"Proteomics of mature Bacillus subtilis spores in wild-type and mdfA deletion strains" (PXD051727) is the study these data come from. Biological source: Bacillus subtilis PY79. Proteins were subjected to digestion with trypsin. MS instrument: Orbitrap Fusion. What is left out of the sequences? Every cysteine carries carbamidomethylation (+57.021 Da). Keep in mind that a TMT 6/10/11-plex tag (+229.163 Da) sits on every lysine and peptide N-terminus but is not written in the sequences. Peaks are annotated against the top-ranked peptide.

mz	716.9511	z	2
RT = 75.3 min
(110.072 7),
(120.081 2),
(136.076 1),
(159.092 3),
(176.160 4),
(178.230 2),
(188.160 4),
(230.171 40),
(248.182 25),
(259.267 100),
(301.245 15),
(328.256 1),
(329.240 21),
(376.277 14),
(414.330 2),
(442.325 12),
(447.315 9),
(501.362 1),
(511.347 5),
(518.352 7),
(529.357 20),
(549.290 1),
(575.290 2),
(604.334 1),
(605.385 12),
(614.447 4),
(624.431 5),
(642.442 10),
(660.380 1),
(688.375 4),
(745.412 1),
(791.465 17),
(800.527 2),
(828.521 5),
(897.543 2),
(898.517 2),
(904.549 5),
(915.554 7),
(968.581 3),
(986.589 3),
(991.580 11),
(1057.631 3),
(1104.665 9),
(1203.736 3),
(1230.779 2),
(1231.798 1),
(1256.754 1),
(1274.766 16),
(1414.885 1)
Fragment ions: tag ion at 230.171, b1 at 329.240, b3 at 529.357, y5 at 791.465, a1 at 301.245, y1 at 376.277, b2 at 442.325, y4 at 605.385, y7 at 991.580, b4 at 642.442, y8 at 1104.665, y2 at 447.315, y3 at 518.352, b6 at 915.554, b5 at 828.521, y6 at 904.549, b3-H2O at 511.347, b4-H2O at 624.431, a4 at 614.447, b7-H2O at 968.581, imm. W at 159.092, b7 at 986.589, b8 at 1057.631, a2 at 414.330, a5 at 800.527, b6-H2O at 897.543, a3 at 501.362
Proposed peptide: VISIWSAAK
Assignment confidence: 0.99
Mods: only the fixed ones
Calculated monoisotopic mass: 1431.8855 Da
Matched intensity: 57%
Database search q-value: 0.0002
Protein: DNA-directed RNA polymerase subunit beta' (rpoC, P37871)
Position in protein: 701-709
Species: Bacillus subtilis
Observed mass: 1431.888 Da